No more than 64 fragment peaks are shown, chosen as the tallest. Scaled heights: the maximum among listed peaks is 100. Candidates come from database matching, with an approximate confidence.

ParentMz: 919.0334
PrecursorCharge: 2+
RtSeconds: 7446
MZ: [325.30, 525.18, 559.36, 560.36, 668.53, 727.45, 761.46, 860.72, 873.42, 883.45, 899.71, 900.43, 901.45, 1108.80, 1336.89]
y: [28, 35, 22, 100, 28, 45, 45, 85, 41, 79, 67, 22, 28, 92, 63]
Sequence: (pyro)-QIIYPGAVIGIIGGGQLGK (0.60)
Precursor neutral mass: 1836.052 Da
Interpreted peaks:
mz,ion
559.36,y6+
899.71,y10+
1108.80,b11+
1336.89,y15+

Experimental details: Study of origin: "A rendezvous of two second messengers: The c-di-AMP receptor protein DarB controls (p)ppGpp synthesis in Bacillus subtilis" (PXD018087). Sampled organism(s): Bacillus subtilis subsp. subtilis str. 168. The study sought binding partners of the c-di-AMP receptor protein DarB in Bacillus subtilis. His-tagged DarB immobilised on a Ni-NTA column was incubated with B. subtilis crude extract, with an empty vector column as control. In vivo, Strep-tagged DarB or an empty vector was enriched from cells grown at low or high potassium, and co-eluting proteins were identified by LC-MS/MS of gel bands. Sample details: strain: 168; material: affinity pull-down eluate; extract: SDS-PAGE gel band, in-gel trypsin digest. Protein cleavage by trypsin. The fragments were produced by CID. MS2 resolution: low (0.5 m/z tolerance).